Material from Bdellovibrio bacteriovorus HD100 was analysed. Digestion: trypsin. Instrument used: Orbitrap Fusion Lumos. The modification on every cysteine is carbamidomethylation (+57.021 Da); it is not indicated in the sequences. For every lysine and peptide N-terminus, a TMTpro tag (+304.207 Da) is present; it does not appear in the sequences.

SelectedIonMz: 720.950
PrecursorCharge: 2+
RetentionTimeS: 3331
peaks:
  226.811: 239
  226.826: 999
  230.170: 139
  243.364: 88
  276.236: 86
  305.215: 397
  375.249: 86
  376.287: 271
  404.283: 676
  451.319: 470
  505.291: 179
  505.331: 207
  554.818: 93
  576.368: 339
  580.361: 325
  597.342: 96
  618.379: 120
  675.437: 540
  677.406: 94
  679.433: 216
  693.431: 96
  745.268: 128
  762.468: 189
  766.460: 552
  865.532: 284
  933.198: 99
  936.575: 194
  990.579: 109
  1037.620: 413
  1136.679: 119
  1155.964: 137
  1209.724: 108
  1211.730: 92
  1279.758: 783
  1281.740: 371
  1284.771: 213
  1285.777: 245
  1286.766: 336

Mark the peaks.
305.22 cleaved tag; 376.29 a(1); 404.28 b(1); 451.32 y(1); 505.33 b(2); 576.37 b(3); 580.36 y(2); 675.44 b(4); 679.43 y(3); 762.47 b(5); 766.46 y(4); 865.53 y(5); 936.58 y(6); 990.58 b(7); 1037.62 y(7)

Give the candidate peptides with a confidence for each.
VTAVSVEK (0.99)

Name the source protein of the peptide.
Activator of Hsp90 ATPase homologue 1/2-like C-terminal domain-containing protein (Bd3635, Q6MHB5), residues 15 to 22.

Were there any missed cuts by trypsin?
None.

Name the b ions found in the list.
b1, b2, b3, b4, b5 and b7.

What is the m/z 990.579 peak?
The peak at m/z 990.579 is the ion b(7), which here means the first 7 residues (VTAVSVE), charge 1+.